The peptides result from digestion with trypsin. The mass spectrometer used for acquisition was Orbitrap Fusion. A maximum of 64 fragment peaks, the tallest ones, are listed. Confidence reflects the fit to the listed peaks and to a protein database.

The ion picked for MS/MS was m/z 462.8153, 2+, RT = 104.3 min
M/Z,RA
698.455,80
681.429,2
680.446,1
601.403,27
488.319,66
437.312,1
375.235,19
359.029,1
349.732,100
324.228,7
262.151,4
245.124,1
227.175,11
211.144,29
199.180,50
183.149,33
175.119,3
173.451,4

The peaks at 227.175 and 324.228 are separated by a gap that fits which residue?
Delta = 97.053; match: proline (P) (residue mass 97.053).

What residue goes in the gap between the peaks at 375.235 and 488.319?
Peak-to-peak difference 113.084; matches leucine or isoleucine (L/I), residue mass 113.084.

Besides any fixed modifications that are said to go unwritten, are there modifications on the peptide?
No, none.

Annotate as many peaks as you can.
y1 (175.119) | internal-IP-CO (183.149) | a2 (199.180) | internal-IP (211.144) | b2 (227.175) | y2-NH3 (245.124) | y2 (262.151) | b3 (324.228) | y6²⁺ (349.732) | y3 (375.235) | b4 (437.312) | y4 (488.319) | y5 (601.403) | y6-H2O (680.446) | y6-NH3 (681.429) | y6 (698.455)

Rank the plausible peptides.
LIPLIISR, 0.99

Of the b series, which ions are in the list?
b2, b3 and b4.

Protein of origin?
dTDP-glucose 4,6-dehydratase (rfbB, A0A3E2VRS6, Enterocloster citroniae), residues 193 to 200; it is shared, with other genes numbering 3.